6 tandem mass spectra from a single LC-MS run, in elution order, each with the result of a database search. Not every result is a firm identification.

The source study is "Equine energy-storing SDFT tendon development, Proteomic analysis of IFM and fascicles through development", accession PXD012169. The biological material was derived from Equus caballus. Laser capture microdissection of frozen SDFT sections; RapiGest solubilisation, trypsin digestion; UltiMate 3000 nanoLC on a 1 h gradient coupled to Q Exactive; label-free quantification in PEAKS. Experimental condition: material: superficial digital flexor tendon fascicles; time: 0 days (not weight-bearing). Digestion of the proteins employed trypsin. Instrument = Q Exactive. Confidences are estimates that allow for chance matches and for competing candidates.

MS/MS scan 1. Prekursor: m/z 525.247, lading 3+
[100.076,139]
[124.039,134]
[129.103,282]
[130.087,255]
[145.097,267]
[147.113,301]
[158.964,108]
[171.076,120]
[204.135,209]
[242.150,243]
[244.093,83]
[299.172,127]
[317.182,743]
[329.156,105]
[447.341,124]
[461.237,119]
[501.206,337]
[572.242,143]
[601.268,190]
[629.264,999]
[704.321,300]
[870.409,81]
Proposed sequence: GDRGDAGP[+15.9949]KGADGSP[+15.9949]GK
Reliability: 0.70
Peak identities: 147.113: y1, 204.135: y2, 317.182: y3, 461.237: y5, 704.321: y8, 329.156: b3, 501.206: b5, 572.242: b6, 629.264: b7, 870.409: b9, 129.103: y1-H2O, 130.087: y1-NH3, 299.172: y3-H2O, 601.268: a7, 171.076: internal GP[+15.9949], 242.150: internal P[+15.9949]K, 244.093: internal GDA

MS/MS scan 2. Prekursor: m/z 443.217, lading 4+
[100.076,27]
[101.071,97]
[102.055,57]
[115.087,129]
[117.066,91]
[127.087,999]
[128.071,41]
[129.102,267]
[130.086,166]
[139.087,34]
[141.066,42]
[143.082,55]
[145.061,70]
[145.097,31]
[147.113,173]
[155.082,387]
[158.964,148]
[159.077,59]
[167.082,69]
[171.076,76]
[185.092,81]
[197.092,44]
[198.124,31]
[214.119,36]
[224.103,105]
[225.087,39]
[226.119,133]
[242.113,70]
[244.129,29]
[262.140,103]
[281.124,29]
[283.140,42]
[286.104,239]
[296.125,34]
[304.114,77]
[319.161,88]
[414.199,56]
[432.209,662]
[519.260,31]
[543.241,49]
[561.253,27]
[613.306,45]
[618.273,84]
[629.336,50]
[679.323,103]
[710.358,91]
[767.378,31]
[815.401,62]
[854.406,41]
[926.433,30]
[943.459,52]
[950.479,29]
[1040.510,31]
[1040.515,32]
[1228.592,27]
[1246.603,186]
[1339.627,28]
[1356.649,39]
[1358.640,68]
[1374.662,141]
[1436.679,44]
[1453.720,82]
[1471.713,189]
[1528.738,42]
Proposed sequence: no confident match

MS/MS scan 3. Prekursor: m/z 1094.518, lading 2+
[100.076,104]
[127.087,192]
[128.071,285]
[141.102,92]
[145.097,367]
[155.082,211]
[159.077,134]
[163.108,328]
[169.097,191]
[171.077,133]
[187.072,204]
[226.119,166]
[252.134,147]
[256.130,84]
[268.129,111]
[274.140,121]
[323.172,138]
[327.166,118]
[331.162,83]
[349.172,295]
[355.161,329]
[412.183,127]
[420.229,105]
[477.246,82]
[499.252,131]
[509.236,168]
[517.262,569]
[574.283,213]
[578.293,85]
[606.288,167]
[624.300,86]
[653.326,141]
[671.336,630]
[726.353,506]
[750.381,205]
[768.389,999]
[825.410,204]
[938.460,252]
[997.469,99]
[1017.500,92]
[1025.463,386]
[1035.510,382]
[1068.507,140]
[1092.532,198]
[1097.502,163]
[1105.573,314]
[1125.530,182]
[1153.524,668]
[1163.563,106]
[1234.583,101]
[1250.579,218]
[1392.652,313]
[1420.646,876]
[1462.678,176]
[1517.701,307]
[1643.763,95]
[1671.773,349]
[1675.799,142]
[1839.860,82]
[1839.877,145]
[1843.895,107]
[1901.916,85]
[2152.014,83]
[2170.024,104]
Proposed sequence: unknown

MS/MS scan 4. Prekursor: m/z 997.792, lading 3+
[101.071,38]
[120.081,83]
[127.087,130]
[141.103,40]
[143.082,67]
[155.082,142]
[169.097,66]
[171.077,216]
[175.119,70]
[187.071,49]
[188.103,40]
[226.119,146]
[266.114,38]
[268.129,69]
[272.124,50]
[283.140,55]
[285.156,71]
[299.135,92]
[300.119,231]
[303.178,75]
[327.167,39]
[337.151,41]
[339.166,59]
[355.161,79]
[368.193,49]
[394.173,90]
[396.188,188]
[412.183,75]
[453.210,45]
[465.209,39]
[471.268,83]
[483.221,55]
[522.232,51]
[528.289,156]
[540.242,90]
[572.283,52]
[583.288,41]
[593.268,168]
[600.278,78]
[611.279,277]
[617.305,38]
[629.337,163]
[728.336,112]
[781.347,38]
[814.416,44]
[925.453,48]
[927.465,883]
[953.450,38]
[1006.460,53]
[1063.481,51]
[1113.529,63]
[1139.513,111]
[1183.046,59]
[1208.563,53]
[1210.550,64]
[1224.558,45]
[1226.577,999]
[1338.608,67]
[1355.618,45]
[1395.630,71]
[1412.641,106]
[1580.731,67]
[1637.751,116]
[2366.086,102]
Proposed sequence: GPP[+15.9949]GASGAP[+15.9949]GPQGFQGP[+15.9949]AGEP[+15.9949]GEP[+15.9949]GQTGPAGAR
Reliability: 0.70
Peak identities: 175.119: y1, 303.178: y3, 471.268: y5, 528.289: y6, 629.337: y7, 814.416: y9, 927.465: y10, 1113.529: y12, 1226.577: y13, 1355.618: y14, 1412.641: y15, 155.082: b2, 268.129: b3, 396.188: b5, 483.221: b6, 540.242: b7, 611.279: b8, 781.347: b10, 1006.460: b12, 1063.481: b13, 1210.550: b14, 1338.608: b15, 1395.630: b16, 1208.563: y13-H2O, 465.209: b6-H2O, 522.232: b7-H2O, 593.268: b8-H2O, 127.087: a2, 368.193: a5, 583.288: a8, 141.103: internal PA-CO, 143.082: internal P[+15.9949]G-CO, 169.097: internal PA, 171.077: internal P[+15.9949]G, 187.071: internal GE, 226.119: internal PQ, 283.140: internal GPQ, 299.135: internal QGP[+15.9949], 300.119: internal GEP[+15.9949], 327.167: internal TGPA, 339.166: internal PP[+15.9949]GA, 453.210: internal P[+15.9949]GPQG, 600.278: internal P[+15.9949]GPQGF, 101.071: Q immonium, 120.081: F immonium

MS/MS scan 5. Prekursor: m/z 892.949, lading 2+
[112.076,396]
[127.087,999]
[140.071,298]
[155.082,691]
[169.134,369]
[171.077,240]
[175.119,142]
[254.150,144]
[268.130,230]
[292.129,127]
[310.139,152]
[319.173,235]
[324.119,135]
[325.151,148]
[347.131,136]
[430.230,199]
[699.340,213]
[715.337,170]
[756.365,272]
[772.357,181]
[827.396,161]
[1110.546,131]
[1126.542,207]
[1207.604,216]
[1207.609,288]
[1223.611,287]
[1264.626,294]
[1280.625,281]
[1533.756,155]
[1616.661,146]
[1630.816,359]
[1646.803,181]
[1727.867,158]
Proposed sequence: GPP[+15.9949]GPVGPP[+15.9949]GLAGPPGESGR
Reliability: 0.70
Peak identities: 175.119: y1, 319.173: y3, 699.340: y7, 756.365: y8, 827.396: y9, 1110.546: y12, 1207.604: y13, 1264.626: y14, 1630.816: y18, 1727.867: y19, 155.082: b2, 268.130: b3, 325.151: b4, 127.087: a2, 171.077: internal P[+15.9949]G, 254.150: internal GPV

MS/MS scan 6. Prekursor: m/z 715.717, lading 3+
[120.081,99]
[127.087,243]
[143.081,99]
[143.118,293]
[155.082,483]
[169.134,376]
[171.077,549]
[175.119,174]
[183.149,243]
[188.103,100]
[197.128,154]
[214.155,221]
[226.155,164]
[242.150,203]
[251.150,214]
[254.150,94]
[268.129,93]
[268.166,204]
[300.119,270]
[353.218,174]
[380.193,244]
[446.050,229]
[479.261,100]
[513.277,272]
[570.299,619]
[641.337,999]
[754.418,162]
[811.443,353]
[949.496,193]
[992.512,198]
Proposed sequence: GLP[+15.9949]GVAGSLGEP[+15.9949]GPLGIAGPP[+15.9949]GAR
Reliability: 0.30
Peak identities: 175.119: y1, 513.277: y5, 570.299: y6, 641.337: y7, 754.418: y8, 811.443: y9, 143.118: a2, 242.150: internal GIA, 268.129: internal P[+15.9949]GP, 268.166: internal GPL, 300.119: internal GEP[+15.9949]